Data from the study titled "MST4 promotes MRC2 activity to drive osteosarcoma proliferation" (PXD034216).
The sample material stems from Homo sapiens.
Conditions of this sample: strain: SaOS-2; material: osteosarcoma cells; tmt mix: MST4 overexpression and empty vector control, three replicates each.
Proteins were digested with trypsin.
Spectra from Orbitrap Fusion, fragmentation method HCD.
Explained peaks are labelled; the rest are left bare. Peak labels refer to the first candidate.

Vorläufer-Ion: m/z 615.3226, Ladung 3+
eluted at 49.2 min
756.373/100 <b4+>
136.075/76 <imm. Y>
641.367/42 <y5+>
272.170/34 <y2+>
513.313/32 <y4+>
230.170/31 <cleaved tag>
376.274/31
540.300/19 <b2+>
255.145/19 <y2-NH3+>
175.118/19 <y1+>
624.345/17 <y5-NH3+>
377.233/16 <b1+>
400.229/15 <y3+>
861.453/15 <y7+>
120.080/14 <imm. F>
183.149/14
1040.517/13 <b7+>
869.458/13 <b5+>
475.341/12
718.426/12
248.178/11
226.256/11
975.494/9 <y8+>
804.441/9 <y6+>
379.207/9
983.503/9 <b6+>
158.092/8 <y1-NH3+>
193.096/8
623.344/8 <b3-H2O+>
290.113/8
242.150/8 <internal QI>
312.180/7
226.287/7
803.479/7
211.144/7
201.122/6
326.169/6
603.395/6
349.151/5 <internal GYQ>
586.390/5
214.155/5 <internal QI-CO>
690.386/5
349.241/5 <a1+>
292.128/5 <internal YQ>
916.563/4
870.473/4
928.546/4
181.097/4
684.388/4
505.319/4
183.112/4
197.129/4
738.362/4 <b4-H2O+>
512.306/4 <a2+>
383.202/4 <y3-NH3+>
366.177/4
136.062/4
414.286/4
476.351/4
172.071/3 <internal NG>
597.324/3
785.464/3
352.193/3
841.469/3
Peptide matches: {"[+229.1629]-FYTDLNGYQIQPR": "99%"}
PTMs: a TMT 6/10/11-plex tag on the N-terminus
Formula: C82[13C]4H127N20[15N]O24
Theoretical neutral mass: 1842.9467 Da
Precursor mass error: -0.4 ppm
Matched intensity: 71%
Bond coverage: 11 of 12
Protein match: Alpha-mannosidase 2 (MAN2A1, Q16706)
Organism: Homo sapiens
Measured neutral mass: 1842.946 Da